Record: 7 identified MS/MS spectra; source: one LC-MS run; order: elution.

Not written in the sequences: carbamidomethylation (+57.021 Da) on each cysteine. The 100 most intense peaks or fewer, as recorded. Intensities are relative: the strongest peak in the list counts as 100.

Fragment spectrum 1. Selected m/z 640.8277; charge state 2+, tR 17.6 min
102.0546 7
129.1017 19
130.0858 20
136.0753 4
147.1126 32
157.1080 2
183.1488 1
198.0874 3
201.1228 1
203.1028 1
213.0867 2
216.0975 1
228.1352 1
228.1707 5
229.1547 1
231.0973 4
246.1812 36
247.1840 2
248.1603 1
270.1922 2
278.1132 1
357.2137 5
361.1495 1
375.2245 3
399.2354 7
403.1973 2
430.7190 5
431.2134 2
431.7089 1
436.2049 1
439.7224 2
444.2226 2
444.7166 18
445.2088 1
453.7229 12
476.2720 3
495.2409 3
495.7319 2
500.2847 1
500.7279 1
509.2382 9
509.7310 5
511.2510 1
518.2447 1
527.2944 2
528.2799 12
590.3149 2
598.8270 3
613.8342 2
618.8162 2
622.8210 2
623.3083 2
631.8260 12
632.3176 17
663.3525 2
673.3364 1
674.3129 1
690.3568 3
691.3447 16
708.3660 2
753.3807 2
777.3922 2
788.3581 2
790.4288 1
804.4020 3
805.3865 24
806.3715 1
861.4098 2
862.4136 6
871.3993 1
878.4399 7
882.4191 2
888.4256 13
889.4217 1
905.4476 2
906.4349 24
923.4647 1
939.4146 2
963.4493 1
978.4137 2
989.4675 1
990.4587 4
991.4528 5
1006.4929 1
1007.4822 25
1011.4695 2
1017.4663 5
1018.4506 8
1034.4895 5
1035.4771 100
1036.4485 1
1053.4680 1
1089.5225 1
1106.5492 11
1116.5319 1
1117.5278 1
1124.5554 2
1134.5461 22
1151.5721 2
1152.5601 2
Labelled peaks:
  102.05 imm. E
  129.10 y1-H2O+
  130.09 y1-NH3+
  136.08 imm. Y
  147.11 y1+
  198.09 internal-NT-H2O
  203.10 internal-TE-CO
  213.09 internal-TE-H2O
  216.10 internal-NT
  228.17 y2-H2O+
  229.15 y2-NH3+
  231.10 internal-TE
  246.18 y2+
  247.18 y2+ iso1
  270.19 b2+
  278.11 internal-YN
  357.21 y3-H2O+
  375.22 y3+
  399.24 b3+
  403.20 b6++
  444.72 b7-H2O++
  445.21 b7-NH3++
  453.72 b7++
  476.27 y4+
  500.28 a4+
  509.24 b8-H2O++
  509.73 b8-NH3++
  511.25 b4-NH3+
  518.24 b8++
  528.28 b4+
  590.31 y5+
  631.83 p-H2O++
  632.32 p-NH3++
  663.35 a5+
  673.34 b5-H2O+
  674.31 b5-NH3+
  691.34 b5+
  753.38 y6+
  777.39 a6+
  788.36 b6-NH3+
  805.39 b6+
  878.44 a7+
  882.42 y7+
  888.43 b7-H2O+
  889.42 b7-H2O+ iso1
  906.43 b7+
  1007.48 a8+
  1011.47 y8+
  1017.47 b8-H2O+
  1018.45 b8-NH3+
  1035.48 b8+
  1106.55 y9-H2O+
  1116.53 b9-H2O+
  1117.53 b9-H2O+ iso1
  1124.56 y9+
  1134.55 b9+
Best match: RIEQ(+0.98)YNTEVK, 99%

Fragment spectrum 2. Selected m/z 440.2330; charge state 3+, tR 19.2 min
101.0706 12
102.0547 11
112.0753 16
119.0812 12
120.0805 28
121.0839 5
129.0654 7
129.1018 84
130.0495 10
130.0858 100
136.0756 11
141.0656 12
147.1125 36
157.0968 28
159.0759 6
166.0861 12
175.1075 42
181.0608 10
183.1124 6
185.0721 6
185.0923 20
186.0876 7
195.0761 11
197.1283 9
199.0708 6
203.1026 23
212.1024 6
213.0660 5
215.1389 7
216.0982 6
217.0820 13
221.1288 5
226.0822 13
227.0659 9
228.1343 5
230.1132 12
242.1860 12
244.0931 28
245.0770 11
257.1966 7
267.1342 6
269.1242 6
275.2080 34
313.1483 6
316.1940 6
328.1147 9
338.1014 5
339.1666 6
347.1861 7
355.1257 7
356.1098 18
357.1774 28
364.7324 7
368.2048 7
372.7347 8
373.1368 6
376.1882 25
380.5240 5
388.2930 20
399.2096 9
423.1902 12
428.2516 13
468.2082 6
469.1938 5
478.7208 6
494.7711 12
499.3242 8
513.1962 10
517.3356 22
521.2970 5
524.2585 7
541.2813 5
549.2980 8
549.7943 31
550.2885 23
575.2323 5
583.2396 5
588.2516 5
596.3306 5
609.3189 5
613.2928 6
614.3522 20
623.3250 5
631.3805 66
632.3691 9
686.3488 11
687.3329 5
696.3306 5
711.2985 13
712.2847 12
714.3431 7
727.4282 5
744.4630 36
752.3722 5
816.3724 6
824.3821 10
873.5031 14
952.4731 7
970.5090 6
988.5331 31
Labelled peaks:
  101.07 imm. Q
  102.05 imm. E
  129.10 y1-H2O+
  130.09 y1-NH3+
  147.11 y1+
  175.11 a2+
  185.09 b2-H2O+
  203.10 b2+
  212.10 internal-TQ-H2O
  216.10 internal-QN(+0.98)-CO
  217.08 internal-N(+0.98)E-CO
  227.07 internal-N(+0.98)E-H2O
  228.13 internal-IN
  230.11 internal-TQ
  242.19 internal-LK
  244.09 internal-QN(+0.98)
  245.08 internal-N(+0.98)E
  257.20 y2-H2O+
  275.21 y2+
  313.15 b3-H2O+
  316.19 y5++
  339.17 internal-EIN-H2O
  355.13 internal-QN(+0.98)E-H2O
  357.18 internal-EIN
  372.73 y6++
  373.14 internal-QN(+0.98)E
  388.29 y3+
  428.25 y7-H2O++
  494.77 y8++
  499.32 y4-H2O+
  517.34 y4+
  549.79 y9-H2O++
  550.29 y9-NH3++
  575.23 b5+
  609.32 y10++
  614.35 y5-NH3+
  631.38 y5+
  727.43 y6-NH3+
  744.46 y6+
  873.50 y7+
  988.53 y8+
Best match: TTQN(+0.98)EINELKK, 98%

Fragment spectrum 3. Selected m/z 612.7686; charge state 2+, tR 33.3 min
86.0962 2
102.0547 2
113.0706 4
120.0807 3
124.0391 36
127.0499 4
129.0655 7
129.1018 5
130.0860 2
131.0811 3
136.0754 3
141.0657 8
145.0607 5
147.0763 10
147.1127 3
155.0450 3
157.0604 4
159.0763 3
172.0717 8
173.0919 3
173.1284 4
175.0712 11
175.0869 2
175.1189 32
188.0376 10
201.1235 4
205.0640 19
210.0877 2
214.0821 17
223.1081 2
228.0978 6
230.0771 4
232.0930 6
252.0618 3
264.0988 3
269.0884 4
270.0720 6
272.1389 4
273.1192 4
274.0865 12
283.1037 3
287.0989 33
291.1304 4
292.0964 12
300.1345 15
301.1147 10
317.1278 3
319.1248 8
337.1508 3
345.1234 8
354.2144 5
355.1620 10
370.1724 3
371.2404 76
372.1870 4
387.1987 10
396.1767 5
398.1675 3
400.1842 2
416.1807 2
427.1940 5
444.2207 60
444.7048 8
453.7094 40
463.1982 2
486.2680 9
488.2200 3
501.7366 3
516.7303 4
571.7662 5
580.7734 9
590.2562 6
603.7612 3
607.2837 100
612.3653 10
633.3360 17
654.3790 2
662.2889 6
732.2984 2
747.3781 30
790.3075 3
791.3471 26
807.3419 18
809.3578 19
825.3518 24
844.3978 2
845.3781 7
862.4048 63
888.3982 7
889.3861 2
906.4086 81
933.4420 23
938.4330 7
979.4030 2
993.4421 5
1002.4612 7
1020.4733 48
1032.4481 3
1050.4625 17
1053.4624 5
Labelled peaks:
  120.08 imm. F
  141.07 b2-CH4SO+
  175.12 y1+
  205.06 b2+
  228.10 b3-CH4SO+
  264.10 a3+
  274.09 b3-H2O+
  292.10 b3+
  301.11 internal-AN(+0.98)N
  345.12 b4-H2O+
  354.21 y3-NH3+
  371.24 y3+
  486.27 y4+
  501.74 y9-H2O++
  580.77 p-CH4SO++
  603.76 p-H2O++
  633.34 y5+
  747.38 y6+
  844.40 y7-H2O+
  845.38 y7-NH3+
  862.40 y7+
  933.44 y8+
  1002.46 y9-H2O+
  1020.47 y9+
Best match: GM(+15.99)SAN(+0.98)NFDPVR, 98%

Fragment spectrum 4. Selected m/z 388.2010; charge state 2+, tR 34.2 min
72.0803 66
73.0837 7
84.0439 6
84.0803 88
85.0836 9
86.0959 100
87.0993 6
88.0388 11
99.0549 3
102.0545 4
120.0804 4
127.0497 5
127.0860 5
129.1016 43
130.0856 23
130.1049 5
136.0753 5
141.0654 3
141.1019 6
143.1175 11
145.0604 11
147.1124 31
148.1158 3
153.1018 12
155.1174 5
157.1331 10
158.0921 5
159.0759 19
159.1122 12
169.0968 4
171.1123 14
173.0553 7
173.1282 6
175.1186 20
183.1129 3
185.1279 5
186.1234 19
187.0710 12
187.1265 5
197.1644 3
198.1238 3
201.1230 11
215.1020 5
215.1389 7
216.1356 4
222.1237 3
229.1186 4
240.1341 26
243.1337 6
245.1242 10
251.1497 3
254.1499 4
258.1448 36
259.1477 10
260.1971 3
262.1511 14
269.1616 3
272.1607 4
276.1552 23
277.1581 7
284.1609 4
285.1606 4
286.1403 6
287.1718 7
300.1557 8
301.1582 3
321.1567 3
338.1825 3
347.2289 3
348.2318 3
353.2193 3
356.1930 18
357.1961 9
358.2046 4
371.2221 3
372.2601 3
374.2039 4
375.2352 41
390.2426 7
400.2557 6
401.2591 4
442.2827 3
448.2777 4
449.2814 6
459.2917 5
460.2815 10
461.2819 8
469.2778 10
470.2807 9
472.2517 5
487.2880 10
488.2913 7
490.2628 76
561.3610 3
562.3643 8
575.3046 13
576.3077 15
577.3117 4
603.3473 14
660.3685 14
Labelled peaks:
  86.10 imm. L/I
  87.10 imm. L/I iso1
  88.04 imm. D
  145.06 a2+
  158.09 y1-NH3+
  173.06 b2+
  175.12 y1+
  245.12 y2-NH3+
  258.14 a3+
  259.15 a3+ iso1
  262.15 y2+
  286.14 b3+
  358.20 y3-NH3+
  375.24 y3+
  472.25 y4-H2O+
  490.26 y4+
  603.35 y5+
Best match: GN(+0.98)IDISR, 90%; else AVDDLSR, 10%
More than one sequence is compatible with the scan.

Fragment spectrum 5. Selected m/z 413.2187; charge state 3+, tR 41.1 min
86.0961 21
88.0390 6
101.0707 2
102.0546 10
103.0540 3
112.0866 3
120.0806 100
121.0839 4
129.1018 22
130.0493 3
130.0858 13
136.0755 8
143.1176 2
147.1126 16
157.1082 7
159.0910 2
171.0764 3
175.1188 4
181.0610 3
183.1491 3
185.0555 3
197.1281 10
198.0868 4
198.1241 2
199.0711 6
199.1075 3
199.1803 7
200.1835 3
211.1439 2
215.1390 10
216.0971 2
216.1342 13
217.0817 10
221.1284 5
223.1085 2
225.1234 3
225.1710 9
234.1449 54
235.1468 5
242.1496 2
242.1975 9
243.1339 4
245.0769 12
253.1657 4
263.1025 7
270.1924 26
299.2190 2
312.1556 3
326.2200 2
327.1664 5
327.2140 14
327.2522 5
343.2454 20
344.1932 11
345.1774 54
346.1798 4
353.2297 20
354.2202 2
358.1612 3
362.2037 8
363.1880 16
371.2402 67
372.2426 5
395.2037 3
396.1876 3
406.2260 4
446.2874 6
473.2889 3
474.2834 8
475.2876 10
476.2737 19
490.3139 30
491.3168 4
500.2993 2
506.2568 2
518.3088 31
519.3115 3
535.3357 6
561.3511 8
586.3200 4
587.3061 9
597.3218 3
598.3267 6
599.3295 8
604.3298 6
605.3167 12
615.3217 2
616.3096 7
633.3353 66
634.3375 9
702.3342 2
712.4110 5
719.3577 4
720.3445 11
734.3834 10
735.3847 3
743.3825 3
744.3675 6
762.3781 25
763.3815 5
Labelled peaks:
  86.10 imm. L/I
  88.04 imm. D
  102.05 imm. E
  112.09 imm. R-NH3
  120.08 imm. F
  121.08 imm. F iso1
  129.10 y1-H2O+
  130.09 y1-NH3+
  147.11 y1+
  197.13 internal-LT-H2O
  199.07 internal-Q(+0.98)S-H2O
  215.14 internal-LT
  216.13 y2-H2O+
  217.08 internal-Q(+0.98)S
  225.12 internal-EI-H2O
  234.14 y2+
  235.15 y2+ iso1
  242.20 a2+
  243.13 internal-EI
  245.08 internal-DE
  253.17 b2-NH3+
  263.10 internal-FD
  270.19 b2+
  343.25 a3+
  345.18 y3-H2O+
  346.18 y3-H2O+ iso1
  353.23 b3-H2O+
  358.16 internal-DEI
  363.19 y3+
  371.24 b3+
  372.24 b3+ iso1
  476.27 y4+
  490.31 a4+
  491.32 a4+ iso1
  500.30 b4-H2O+
  518.31 b4+
  519.31 b4+ iso1
  587.31 y5-H2O+
  605.32 y5+
  615.32 b5-H2O+
  616.31 b5-NH3+
  633.34 b5+
  634.34 b5+ iso1
  702.33 y6-H2O+
  720.34 y6+
  734.38 a6+
  735.38 a6+ iso1
  744.37 b6-H2O+
  762.38 b6+
  763.38 b6+ iso1
Best match: RLTFDEIQ(+0.98)SK, 85%; else anything else, 15%

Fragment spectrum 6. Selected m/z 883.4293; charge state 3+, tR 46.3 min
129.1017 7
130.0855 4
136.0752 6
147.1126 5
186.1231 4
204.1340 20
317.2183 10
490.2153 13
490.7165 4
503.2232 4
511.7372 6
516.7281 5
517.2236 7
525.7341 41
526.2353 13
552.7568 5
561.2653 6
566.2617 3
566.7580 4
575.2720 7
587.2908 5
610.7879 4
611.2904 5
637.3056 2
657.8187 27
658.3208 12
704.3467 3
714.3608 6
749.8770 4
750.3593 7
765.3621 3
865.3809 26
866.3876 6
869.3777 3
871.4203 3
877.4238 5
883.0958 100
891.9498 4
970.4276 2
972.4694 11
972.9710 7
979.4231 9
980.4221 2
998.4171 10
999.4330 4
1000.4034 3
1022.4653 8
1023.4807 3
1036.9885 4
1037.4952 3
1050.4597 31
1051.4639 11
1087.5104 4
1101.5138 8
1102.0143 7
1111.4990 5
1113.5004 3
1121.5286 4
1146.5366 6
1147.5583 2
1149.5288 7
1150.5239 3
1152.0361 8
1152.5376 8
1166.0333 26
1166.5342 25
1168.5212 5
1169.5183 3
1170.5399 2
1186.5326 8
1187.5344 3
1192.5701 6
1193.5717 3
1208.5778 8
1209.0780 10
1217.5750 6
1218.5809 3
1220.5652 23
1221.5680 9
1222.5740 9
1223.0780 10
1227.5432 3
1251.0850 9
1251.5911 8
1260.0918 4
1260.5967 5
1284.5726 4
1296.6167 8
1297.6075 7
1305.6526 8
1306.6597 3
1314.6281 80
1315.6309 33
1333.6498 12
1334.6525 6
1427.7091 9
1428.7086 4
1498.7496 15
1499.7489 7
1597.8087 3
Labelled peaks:
  129.10 y1-H2O+
  130.09 y1-NH3+
  136.08 imm. Y
  147.11 y1+
  186.12 y2-H2O+
  204.13 y2+
  317.22 y3+
  490.22 b10++
  490.72 b10++ iso1
  516.73 b11-H2O++
  517.22 b11-NH3++
  525.73 b11++
  526.24 b11++ iso1
  566.26 b12-H2O++
  566.76 b12-NH3++
  575.27 b12++
  587.29 b7+
  610.79 b13++
  611.29 b13++ iso1
  657.82 y13++
  658.32 y13++ iso1
  704.35 y6+
  714.36 y14++
  749.88 y15++
  750.36 b8+
  865.38 b9+
  866.39 b9+ iso1
  877.42 p-NH3+++
  883.10 p+++
  891.95 y18++
  972.47 b21++
  972.97 b21++ iso1
  979.42 b10+
  980.42 b10+ iso1
  1022.47 a11+
  1036.99 b22++
  1037.50 b22++ iso1
  1050.46 b11+
  1051.46 b11+ iso1
  1101.51 b23++
  1102.01 b23++ iso1
  1121.53 a12+
  1146.54 y11+
  1149.53 b12+
  1150.52 b12+ iso1
  1166.03 b24++
  1166.53 b24++ iso1
  1192.57 a13+
  1193.57 a13+ iso1
  1208.58 y25-H2O++
  1209.08 y25-H2O++ iso1
  1217.58 y12+
  1218.58 y12+ iso1
  1220.57 b13+
  1221.57 b13+ iso1
  1222.57 b13+ iso2
  1251.09 b26++
  1251.59 b26++ iso1
  1296.62 y13-H2O+
  1305.65 a14+
  1306.66 a14+ iso1
  1314.63 y13+
  1315.63 y13+ iso1
  1333.65 b14+
  1334.65 b14+ iso1
  1427.71 y14+
  1428.71 y14+ iso1
  1498.75 y15+
  1499.75 y15+ iso1
  1597.81 y16+
Best match: GRGASTGYDNAVALPAGGRGDEEELGK selected as M+1, 99%

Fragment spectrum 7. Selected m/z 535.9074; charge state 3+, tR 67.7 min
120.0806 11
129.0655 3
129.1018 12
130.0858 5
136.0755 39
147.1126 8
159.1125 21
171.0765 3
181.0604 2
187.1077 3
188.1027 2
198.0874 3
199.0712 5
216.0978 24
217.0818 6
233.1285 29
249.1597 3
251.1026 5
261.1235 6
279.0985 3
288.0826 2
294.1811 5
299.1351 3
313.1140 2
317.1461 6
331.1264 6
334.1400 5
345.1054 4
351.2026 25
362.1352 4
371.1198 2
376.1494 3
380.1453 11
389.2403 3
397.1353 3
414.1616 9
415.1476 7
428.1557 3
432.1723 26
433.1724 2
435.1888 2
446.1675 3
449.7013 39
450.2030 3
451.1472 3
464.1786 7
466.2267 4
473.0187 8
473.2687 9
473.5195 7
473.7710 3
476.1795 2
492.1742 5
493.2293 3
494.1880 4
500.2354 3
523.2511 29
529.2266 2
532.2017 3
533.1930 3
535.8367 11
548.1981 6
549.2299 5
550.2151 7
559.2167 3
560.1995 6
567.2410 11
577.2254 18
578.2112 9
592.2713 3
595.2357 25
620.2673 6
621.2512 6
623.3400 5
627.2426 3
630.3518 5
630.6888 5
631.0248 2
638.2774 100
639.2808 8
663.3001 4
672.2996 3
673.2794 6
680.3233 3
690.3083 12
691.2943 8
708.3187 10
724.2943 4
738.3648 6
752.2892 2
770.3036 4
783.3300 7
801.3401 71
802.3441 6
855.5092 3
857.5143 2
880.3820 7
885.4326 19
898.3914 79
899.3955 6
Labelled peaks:
  120.08 imm. F
  129.10 y1-H2O+
  130.09 y1-NH3+
  136.08 imm. Y
  147.11 y1+
  188.10 a2+
  198.09 b2-H2O+
  199.07 b2-NH3+
  216.10 b2+
  217.08 internal-TD
  233.13 internal-PY-CO
  251.10 internal-DY-CO
  261.12 internal-PY
  279.10 internal-DY
  288.08 internal-N(+0.98)GD
  294.18 y2+
  299.14 b3-H2O+
  313.11 internal-NTD-H2O
  317.15 b3+
  331.13 internal-NTD
  345.11 internal-N(+0.98)GDG
  351.20 y3+
  362.14 internal-TDY-H2O
  376.15 internal-PYN(+0.98)
  380.15 internal-TDY
  414.16 b4-H2O+
  415.15 b4-NH3+
  432.17 b4+
  433.17 internal-PYN(+0.98)G
  449.70 y8++
  450.20 y8++ iso1
  451.15 internal-YN(+0.98)GD
  466.23 y4+
  493.23 internal-TDYL
  494.19 internal-NTDY
  523.25 y5+
  548.20 internal-PYN(+0.98)GD
  567.24 a5+
  577.23 b5-H2O+
  578.21 b5-NH3+
  595.24 b5+
  620.27 y6-H2O+
  621.25 y6-NH3+
  638.28 y6+
  639.28 y6+ iso1
  680.32 a6+
  690.31 b6-H2O+
  691.29 b6-NH3+
  708.32 b6+
  783.33 y7-H2O+
  801.34 y7+
  802.34 y7+ iso1
  880.38 y8-H2O+
  898.39 y8+
  899.40 y8+ iso1
Best match: TNTDYLPYN(+0.98)GDGFK, 99%

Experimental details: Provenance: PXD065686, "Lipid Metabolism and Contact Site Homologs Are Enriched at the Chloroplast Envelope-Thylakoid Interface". The biological source of the sample is Lathyrus oleraceus. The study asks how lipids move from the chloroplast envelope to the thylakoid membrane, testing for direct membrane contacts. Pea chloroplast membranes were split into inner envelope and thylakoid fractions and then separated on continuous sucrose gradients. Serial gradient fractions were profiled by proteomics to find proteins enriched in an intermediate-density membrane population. Conditions of this sample: material: chloroplast membrane fraction; extract: sucrose gradient membrane fraction, in-gel tryptic digest. The protease used was trypsin. Recorded on Orbitrap Eclipse.